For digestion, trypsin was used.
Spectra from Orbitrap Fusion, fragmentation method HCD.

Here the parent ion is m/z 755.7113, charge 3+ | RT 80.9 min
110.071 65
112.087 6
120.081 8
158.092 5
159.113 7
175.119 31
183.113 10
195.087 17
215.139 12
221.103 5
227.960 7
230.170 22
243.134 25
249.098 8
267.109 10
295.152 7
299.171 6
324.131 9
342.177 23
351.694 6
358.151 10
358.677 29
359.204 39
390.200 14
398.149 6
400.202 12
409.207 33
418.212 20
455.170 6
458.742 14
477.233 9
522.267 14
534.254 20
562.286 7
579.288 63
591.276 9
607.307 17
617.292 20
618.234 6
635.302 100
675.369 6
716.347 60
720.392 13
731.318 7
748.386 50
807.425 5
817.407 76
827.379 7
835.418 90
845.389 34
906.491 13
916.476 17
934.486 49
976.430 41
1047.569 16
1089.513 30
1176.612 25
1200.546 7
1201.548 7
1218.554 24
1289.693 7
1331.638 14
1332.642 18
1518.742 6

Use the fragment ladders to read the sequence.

The 3+ precursor ion, m/z 755.7113, has neutral mass 2264.112 Da.

y ions: C-terminus first, starting mass water plus a proton (19.018):
y1 175.119: +156.101 = R
y3 359.204: +184.085 = tentatively P + S, order unknown
y4 522.267: +163.063 = Y
y5 579.288: +57.021 = G
y6 716.347: +137.059 = H
y7 845.389: +129.042 = E
y8 976.430: +131.041 = M
y9 1089.513: +113.083 = L/I
y10 1218.554: +129.041 = E
y11 1331.638: +113.084 = L/I
Subtracting the last y ion from MH+: 933.48 = a gap that this step does not resolve

b series, reading in from the N-terminus, initial value a proton (1.007):
b1 390.200: +389.193 = C(+57.02) with the terminal +229.16
b2 477.233: +87.033 = S
b3 534.254: +57.021 = G
b4 635.302: +101.048 = T
b5 748.386: +113.084 = L/I
b6 835.418: +87.032 = S
b7 934.486: +99.068 = V
b8 1047.569: +113.083 = L/I
b9 1176.612: +129.043 = E
b10 1289.693: +113.081 = L/I

That gives [TMT6plex]-C[Carbamidomethyl]SGTLSVLELMEHGY{184.085}R; these steps do not settle the rest. Each L may be isoleucine.

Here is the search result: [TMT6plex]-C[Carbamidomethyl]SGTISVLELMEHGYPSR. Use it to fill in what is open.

PS weighs 184.085, for the gap of 184.085.
Calculated mass 2264.113 Da; observed 2264.112 Da.

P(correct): 99%
Fragment assignments:
635.30	b4
835.42	b6
817.41	b6-H2O
110.07	imm H
579.29	y5
716.35	y6
748.39	b5
934.49	b7
976.43	y8
359.20	y3
845.39	y7
175.12	y1
1089.51	y9
358.68	y6^2
243.13	int(LE)
1176.61	b9
1218.55	y10
342.18	y3-NH3
230.17	intact tag
534.25	b3
617.29	b4-H2O
1332.64	y11 13C
607.31	a4
195.09	int(HG)
916.48	b7-H2O
1047.57	b8
1331.64	y11
390.20	b1
522.27	y4
906.49	a7
720.39	a5
215.14	int(TI)
358.15	int(HGY)
267.11	int(EH)
324.13	int(EHG)
477.23	b2
249.10	int(EH-H2O)
1289.69	b10
827.38	y7-H2O
1201.55	y10-H2O 13C
1200.55	y10-H2O
398.15	int(MEH)
455.17	int(MEHG)
112.09	imm R-NH3
807.43	a6
158.09	y1-NH3